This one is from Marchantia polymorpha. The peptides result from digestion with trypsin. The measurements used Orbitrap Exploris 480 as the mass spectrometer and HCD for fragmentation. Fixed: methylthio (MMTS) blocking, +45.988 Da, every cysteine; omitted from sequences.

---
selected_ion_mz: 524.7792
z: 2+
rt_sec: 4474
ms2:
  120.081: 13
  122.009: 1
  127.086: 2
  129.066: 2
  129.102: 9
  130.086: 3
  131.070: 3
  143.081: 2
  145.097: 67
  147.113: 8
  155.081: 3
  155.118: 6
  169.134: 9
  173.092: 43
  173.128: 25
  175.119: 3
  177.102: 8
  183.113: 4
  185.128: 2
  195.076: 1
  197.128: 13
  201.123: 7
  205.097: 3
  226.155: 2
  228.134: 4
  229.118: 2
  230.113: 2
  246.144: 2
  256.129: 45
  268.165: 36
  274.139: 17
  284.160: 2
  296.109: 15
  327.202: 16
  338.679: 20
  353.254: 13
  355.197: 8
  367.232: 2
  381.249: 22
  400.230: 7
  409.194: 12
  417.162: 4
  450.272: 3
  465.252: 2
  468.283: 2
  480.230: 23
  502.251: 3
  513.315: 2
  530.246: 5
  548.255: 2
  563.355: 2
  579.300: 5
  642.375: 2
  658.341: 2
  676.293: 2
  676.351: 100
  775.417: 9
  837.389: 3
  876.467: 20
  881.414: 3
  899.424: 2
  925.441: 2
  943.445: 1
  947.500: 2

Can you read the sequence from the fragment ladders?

A neutral mass of 1047.544 Da follows from the precursor at m/z 524.7792 with charge 2+.

Stepping through the y ions from the C-terminus, beginning from water plus a proton (19.018):
y1 147.113: +128.095 = K
y2 296.109: +148.996 = C(+45.99)
y3 409.194: +113.085 = L/I
y4 480.230: +71.036 = A
y5 579.300: +99.070 = V
y6 676.351: +97.051 = P
y7 775.417: +99.066 = V
y8 876.467: +101.050 = T
y9 947.500: +71.033 = A
Difference between MH+ and the last y ion: 101.05 = T

b ions in order from the N-terminus, measured from a proton (1.007):
b2 173.092: +172.085 = a gap that fits A + T (order open)
b3 274.139: +101.047 = T

TATVPVALCK is the matched peptide, and its calculated mass is 1047.546 Da. The steps do not tell L from I, so the letters chosen there are not shown by the ladders.

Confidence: very strong, 99%
Matched peaks: {"147.113": "y1+", "296.109": "y2+", "409.194": "y3+", "480.230": "y4+", "579.300": "y5+", "676.351": "y6+", "338.679": "y6++", "775.417": "y7+", "876.467": "y8+", "947.500": "y9+", "173.092": "b2+", "274.139": "b3+", "129.102": "y1-H2O+", "130.086": "y1-NH3+", "465.252": "y9-H2O++", "155.081": "b2-H2O+", "256.129": "b3-H2O+", "355.197": "b4-H2O+", "145.097": "a2+", "246.144": "a3+", "169.134": "int VP-CO", "173.128": "int TV-CO", "183.113": "int TV-H2O", "185.128": "int AL", "197.128": "int VP", "201.123": "int TV", "268.165": "int PVA", "367.232": "int VPVA", "381.249": "int PVAL", "530.246": "int PVALC"}